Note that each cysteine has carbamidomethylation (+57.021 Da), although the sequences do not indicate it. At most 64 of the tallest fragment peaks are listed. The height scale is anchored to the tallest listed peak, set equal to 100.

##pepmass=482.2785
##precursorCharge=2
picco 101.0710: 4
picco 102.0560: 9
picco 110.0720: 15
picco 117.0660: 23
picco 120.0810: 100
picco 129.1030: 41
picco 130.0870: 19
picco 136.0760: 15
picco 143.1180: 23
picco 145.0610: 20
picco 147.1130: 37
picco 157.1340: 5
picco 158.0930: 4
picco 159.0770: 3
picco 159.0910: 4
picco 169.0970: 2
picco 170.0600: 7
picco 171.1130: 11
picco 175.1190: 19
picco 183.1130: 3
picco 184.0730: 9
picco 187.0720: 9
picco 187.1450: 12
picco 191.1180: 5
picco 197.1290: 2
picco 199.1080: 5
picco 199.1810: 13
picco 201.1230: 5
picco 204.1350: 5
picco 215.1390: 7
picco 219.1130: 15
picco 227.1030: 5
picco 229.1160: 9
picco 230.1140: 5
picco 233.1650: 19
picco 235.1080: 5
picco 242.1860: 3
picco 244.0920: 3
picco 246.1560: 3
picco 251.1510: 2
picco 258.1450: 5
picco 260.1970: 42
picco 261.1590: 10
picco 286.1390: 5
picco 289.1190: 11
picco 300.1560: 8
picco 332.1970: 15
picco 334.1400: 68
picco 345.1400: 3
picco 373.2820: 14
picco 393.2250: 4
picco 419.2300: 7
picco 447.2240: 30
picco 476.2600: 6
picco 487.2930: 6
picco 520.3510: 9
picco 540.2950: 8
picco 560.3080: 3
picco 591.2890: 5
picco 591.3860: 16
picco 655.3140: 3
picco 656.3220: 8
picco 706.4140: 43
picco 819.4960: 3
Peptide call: SGIDAFLLK
Estimated confidence: secure, 99%
Other possibilities: nothing close
PTMs: none
Elemental formula: C45H74N10O13
Calculated monoisotopic mass: 962.5437 Da
Share of listed intensity explained: 71%
Cleavages seen: 7 of 8
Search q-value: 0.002
Protein: Electron transfer flavoprotein-ubiquinone oxidoreductase (NCU04768, Q7S640)
Protein positions: 498-506
Species: Neurospora crassa
Precursor neutral mass: 962.542 Da
Fragment ions: 147.1130 (y1 +K); 260.1970 (y2 +L); 373.2820 (y3 +L); 520.3510 (y4 +F); 591.3860 (y5 +A); 706.4140 (y6 +D); 819.4960 (y7 +I); 145.0610 (b2 +SG); 258.1450 (b3 +I); 129.1030 (y1-H2O); 130.0870 (y1-NH3); 242.1860 (y2-H2O); 117.0660 (a2); 143.1180 (internal GI-CO); 159.0770 (internal DA-CO); 171.1130 (internal GI); 187.0720 (internal DA); 191.1180 (internal AF-CO); 219.1130 (internal AF); 233.1650 (internal FL-CO); 261.1590 (internal FL); 286.1390 (internal GID); 300.1560 (internal IDA); 332.1970 (internal AFL); 334.1400 (internal DAF); 447.2240 (internal IDAF); 120.0810 (immonium F)

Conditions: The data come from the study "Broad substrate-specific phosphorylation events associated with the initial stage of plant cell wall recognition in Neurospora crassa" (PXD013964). The specimen is from Neurospora crassa. Sample details: strain: FGSC 2489; genotype: wild type; medium: Vogel's salts, pre-grown on 2% sucrose; treatment: D-galacturonic acid + L-rhamnose; dose: 1 mM each; time: 2 minute. Peptides were generated by digestion with trypsin. Acquisition was done on Q Exactive.